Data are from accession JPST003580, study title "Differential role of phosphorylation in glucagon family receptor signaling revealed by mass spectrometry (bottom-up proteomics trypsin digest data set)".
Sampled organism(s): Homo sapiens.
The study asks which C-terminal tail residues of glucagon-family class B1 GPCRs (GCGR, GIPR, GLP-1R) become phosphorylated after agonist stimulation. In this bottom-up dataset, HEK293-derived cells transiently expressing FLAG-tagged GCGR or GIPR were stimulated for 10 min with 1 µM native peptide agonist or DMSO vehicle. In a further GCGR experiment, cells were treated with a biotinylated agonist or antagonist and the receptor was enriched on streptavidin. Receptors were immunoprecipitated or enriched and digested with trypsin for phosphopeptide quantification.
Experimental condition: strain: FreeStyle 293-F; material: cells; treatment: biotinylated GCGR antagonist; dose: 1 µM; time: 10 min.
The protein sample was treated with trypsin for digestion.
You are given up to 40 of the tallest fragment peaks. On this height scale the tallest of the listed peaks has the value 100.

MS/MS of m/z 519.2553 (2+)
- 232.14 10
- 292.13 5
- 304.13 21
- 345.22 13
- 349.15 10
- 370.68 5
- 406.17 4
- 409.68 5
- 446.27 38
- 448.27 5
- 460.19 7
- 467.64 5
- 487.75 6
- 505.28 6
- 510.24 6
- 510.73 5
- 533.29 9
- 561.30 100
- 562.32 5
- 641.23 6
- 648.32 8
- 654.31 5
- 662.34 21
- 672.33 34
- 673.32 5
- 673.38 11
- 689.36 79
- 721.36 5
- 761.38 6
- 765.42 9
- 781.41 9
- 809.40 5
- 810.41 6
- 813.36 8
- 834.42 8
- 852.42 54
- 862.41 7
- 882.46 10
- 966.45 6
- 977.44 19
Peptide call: ANYQDTIGR
Est. probability: 99%
Mods: none
Chemical formula: C43H68N14O16
Mass error: +2.2 ppm
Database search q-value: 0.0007
Protein's organism: Homo sapiens
Precursor neutral mass: 1036.496 Da
Specificity: one end was not made by the enzyme
Residues the ladder does not order: G8-R9
Fragment matches: 232.14: y2; 292.13: int. YQ; 345.22: y3; 349.15: b3; 446.27: y4; 460.19: b4-NH3; 510.24: p-H2O 2+; 510.73: p-NH3 2+; 561.30: y5; 672.33: y6-NH3; 689.36: y6; 834.42: y7-H2O; 852.42: y7; 966.45: y8